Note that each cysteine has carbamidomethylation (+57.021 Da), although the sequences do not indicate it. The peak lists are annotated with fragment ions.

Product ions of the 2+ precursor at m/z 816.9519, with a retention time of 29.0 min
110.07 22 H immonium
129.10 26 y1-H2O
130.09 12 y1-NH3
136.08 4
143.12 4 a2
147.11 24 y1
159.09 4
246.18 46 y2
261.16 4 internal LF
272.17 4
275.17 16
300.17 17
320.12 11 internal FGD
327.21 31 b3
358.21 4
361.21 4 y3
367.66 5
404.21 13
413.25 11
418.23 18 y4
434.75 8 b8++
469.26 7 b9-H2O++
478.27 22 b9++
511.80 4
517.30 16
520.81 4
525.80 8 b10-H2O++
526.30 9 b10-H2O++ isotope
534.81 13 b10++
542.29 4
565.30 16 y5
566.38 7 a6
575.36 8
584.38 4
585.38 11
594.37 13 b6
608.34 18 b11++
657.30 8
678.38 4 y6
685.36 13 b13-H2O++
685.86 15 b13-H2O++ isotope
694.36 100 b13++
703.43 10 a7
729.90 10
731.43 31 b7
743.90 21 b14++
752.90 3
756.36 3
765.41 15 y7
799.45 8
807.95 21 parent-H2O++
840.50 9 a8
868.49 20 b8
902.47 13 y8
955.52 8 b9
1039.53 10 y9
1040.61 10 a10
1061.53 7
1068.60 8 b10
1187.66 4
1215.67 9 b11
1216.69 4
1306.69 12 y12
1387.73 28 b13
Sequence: GLRPGIHHSLFGDVK, probability 0.99
Mods: none | Formula: C74H117N23O19 | Monoisotopic mass: 1631.8896 Da | Error: -0.2 ppm | Taxon: Homo sapiens | Neutral mass: 1631.889 Da | Order taken from the database: G1-R3, P4-I6

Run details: Material from Homo sapiens was analysed. Fragmentation mode: HCD.